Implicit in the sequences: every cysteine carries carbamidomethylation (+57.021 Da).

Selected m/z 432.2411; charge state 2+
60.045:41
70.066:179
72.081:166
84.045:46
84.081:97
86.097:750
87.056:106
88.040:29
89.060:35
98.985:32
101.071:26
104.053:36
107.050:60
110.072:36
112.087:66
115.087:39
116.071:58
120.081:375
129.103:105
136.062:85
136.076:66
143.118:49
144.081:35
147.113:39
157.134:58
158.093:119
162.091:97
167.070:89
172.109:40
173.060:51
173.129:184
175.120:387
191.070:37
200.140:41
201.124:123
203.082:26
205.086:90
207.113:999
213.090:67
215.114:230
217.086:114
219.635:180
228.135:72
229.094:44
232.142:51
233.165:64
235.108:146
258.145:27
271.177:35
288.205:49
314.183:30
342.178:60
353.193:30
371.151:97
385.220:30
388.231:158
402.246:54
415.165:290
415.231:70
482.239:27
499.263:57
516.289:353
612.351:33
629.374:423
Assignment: SFINNLR, 99%
Modifications: none; Formula: C38H62N12O11; Theoretical neutral mass: 862.4661 Da; Precursor mass error: +1.8 ppm
Peaks accounted for:
a1 60.045
immonium L/I 86.097
immonium N 87.056
immonium R-17 112.087
immonium F 120.081
y1-17 158.093
y1 175.120
internal-IN-28 200.140
a2 207.113
internal-IN 228.135
internal-NN 229.094
b2 235.108
y2-17 271.177
y2 288.205
internal-INN 342.178
y3-17 385.220
y3 402.246
y4-17 499.263
y4 516.289
y5-17 612.351
y5 629.374

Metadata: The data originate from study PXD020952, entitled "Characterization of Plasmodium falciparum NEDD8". The analysed material came from Plasmodium falciparum D10. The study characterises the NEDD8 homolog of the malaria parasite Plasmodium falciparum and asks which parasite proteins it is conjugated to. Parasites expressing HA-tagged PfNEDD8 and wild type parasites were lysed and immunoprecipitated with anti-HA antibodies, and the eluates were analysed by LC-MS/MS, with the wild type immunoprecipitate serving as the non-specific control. Experimental condition: strain: D10; material: asexual erythrocytic stage parasites (saponin-isolated); genotype: expressing HA-tagged PfNEDD8; treatment: anti-HA immunoprecipitation; medium: RPMI1640-albumax in human erythrocytes; time: asynchronous culture; extract: anti-HA immunoprecipitate, in-gel trypsin digest. Cleavage enzyme: trypsin. Fragmentation by HCD; spectra measured on Q Exactive HF.